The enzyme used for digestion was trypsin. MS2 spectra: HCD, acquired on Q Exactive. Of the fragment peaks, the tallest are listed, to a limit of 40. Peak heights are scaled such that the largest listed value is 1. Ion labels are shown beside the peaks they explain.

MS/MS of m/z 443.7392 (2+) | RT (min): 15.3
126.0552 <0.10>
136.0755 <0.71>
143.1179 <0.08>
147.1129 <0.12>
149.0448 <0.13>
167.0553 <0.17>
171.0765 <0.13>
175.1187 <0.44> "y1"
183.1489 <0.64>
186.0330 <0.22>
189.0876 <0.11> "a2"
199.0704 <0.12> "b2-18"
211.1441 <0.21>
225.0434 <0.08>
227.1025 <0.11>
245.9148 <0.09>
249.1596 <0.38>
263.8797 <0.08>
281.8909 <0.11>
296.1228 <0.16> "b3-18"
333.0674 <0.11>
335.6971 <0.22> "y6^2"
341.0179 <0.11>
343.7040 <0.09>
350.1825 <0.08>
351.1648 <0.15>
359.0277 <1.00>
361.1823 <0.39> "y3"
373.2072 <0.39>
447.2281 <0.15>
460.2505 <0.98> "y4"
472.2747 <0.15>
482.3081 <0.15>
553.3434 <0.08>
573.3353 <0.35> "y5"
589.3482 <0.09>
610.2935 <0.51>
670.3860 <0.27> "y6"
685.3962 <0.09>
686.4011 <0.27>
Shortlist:
* ESPIVADR, 90%
Chemical formula: C37H63N11O14
Matched intensity: 31%
Bonds covered: 5 of 7
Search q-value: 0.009
Neutral mass: 885.464 Da
Stretches of unproven order: E1-S2, A6-D7